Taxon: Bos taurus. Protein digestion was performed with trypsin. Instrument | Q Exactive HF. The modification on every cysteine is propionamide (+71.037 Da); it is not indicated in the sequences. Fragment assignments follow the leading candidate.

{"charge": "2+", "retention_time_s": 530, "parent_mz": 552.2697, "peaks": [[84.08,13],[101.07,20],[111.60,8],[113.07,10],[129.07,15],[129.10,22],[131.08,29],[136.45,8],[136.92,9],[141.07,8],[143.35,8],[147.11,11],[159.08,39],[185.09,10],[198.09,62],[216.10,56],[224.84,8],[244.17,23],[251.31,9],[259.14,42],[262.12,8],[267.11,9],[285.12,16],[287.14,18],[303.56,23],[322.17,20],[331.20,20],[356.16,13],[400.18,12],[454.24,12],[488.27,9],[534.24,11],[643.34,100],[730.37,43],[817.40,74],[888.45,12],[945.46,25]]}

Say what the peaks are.
147.11 is y1+ | 244.17 is y2+ | 730.37 is y7+ | 817.40 is y8+ | 945.46 is y9+ | 159.08 is b2+ | 287.14 is b3+ | 129.10 is y1-H2O+ | 141.07 is b2-H2O+ | 356.16 is b4-H2O+ | 131.08 is a2+ | 259.14 is a3+ | 84.08 is imm. K-NH3 | 101.07 is imm. Q

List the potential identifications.
1) SAQSGISDNPK (99%)

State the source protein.
Uncharacterized protein (G3X886), residues 93 to 103.